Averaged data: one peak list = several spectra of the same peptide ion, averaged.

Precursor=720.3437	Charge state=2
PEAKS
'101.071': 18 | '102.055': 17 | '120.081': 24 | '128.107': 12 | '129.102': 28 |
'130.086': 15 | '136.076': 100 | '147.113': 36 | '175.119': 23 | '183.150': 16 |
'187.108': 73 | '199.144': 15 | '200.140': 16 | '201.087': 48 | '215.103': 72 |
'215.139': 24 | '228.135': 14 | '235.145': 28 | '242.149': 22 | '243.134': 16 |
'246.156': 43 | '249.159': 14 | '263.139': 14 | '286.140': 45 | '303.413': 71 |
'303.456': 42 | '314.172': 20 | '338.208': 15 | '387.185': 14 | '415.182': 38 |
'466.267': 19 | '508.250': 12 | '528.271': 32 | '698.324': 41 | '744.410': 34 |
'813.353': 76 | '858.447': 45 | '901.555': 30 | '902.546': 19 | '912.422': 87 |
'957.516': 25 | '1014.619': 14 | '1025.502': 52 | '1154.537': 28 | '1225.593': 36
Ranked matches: {"DVAELVDW(+3.99)FDAR": "99%"}
Modifications: oxidation to kynurenine on W8 | Molecular formula: C64H94N16O22 | Share of listed intensity explained: 55% | Protein: Luciferase-like monooxygenase (yhbW, P0ADV5) | Protein positions: 138-149 | Organism: Escherichia coli | Order not shown by the fragments: D1-V2, F9-D10
Ion assignments: E immonium (102.055), F immonium (120.081), y(1) (175.119), a(2) (187.108), int(AE) (201.087), b(2) (215.103), int(EL-CO) (215.139), int(EL) (243.134), y(2) (246.156), b(3) (286.140), int(AEL) (314.172), a(4) (387.185), b(4) (415.182), y(4) (508.250), b(5) (528.271), y(5) (698.324), y(6) (813.353), y(7) (912.422), y(8) (1025.502), y(9) (1154.537), y(10) (1225.593)

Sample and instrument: The sample comes from Escherichia coli. Fragmentation | HCD.